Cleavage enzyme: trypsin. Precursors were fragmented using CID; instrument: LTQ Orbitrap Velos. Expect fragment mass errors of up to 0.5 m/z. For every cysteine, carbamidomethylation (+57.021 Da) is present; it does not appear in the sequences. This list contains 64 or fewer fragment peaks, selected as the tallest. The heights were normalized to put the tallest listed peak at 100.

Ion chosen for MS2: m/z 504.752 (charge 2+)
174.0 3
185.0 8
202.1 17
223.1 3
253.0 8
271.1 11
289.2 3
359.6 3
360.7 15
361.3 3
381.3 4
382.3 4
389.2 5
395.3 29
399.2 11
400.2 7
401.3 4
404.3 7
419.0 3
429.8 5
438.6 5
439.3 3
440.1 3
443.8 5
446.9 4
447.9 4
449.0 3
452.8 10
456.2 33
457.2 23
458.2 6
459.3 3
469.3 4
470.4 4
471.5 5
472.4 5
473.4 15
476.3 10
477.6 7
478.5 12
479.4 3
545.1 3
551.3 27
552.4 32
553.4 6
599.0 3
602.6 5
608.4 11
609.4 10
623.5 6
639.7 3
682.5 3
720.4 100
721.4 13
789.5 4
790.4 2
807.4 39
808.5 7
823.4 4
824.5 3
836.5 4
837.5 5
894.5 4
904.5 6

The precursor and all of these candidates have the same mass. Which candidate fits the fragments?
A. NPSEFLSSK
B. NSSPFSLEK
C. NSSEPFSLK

(B)
b and y ions matched in the spectrum: 3 for A, 11 for B and 8 for C.

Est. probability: 0.99
Peak annotations: 720.4 y6; 807.4 y7; 395.3 y7-H2O++; 202.1 b2; 360.7 y6++; 721.4 y6 isotope; 271.1 b3-H2O; 476.3 y4; 185.0 b2-NH3; 808.5 y7 isotope; 389.2 y3; 789.5 y7-H2O; 894.5 y8; 289.2 b3; 174.0 a2